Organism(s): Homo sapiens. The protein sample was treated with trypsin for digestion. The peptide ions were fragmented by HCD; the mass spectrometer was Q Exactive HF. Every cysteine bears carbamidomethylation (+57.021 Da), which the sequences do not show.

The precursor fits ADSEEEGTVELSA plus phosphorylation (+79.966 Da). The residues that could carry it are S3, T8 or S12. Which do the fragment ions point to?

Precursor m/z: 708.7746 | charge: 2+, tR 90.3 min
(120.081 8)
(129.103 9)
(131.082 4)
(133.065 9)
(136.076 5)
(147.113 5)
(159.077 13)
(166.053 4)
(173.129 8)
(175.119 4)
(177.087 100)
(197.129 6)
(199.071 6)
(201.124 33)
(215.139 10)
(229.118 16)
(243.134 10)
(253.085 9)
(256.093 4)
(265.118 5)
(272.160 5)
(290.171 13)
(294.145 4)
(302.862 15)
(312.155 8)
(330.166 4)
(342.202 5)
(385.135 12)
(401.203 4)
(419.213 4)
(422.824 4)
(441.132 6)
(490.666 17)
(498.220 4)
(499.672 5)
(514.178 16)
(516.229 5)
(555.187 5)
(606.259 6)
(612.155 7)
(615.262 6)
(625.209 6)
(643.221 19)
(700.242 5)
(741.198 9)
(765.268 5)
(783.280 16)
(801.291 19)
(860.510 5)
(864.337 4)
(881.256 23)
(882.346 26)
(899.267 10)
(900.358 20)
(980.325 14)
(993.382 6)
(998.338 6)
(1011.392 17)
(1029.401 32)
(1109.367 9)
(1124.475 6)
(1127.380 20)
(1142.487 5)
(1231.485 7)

Take b5 at 612.155 and b6 at 741.198: this evidence fits S3 and not T8. Ion evidence (y2 at 177.087, y3 at 290.171 and b10 at 1127.380) fits S3, not S12. The site is S3: ADS(ph)EEEGTVELSA.

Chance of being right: 99%
Interpreted peaks:
y2: 177.087
y3: 290.171
y4: 419.213
b5: 612.155
b6: 741.198
b8: 899.267
b9: 998.338
b10: 1127.380
y3-H2O: 272.160
y4-H2O: 401.203
b3-H3PO4: 256.093
b4-H3PO4: 385.135
b5-H3PO4: 514.178
b6-H3PO4: 643.221
b7-H3PO4: 700.242
b8-H3PO4: 801.291
b8-H2O: 881.256
b9-H3PO4: 900.358
b9-H2O: 980.325
b10-H3PO4: 1029.401
b10-H2O: 1109.367
b11-H3PO4: 1142.487
a2: 159.077
internal TV-CO: 173.129
internal TV: 201.124
internal EL-CO: 215.139
internal VE: 229.118
internal EL: 243.134
internal TVE-H2O: 312.155
internal TVE: 330.166
internal VEL: 342.202